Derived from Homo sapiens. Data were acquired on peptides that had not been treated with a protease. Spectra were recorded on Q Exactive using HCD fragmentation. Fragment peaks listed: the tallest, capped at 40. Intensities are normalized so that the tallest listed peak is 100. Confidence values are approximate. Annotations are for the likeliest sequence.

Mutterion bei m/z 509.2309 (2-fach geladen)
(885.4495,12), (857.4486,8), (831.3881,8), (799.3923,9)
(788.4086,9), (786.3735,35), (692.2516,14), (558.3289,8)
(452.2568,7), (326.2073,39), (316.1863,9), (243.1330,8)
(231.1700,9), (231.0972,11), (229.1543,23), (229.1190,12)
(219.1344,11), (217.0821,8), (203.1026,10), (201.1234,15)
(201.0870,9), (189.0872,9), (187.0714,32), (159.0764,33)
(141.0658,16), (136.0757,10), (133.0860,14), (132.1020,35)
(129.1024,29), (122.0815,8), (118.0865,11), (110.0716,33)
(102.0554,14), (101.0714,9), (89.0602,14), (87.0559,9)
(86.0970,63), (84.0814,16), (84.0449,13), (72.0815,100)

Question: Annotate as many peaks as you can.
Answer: 86.10: imm. L/I, 326.21: y_3, 132.10: y_1, 159.08: a_2, 187.07: b_2, 229.15: y_2, 84.08: imm. K-NH3, 692.25: b_6, 102.06: imm. E, 84.04: imm. E-H2O, 831.39: y_7

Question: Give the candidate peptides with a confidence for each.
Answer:
- GEDDKM(+15.99)PPL	0.99

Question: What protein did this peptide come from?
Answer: Centrosome-associated protein 350 (CEP350, Q5VT06), residues 1731 to 1739.

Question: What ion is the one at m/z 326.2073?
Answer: m/z 326.2073 represents y_3, namely the last 3 residues (PPL), charge 1+.

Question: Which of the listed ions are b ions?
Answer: b2 and b6.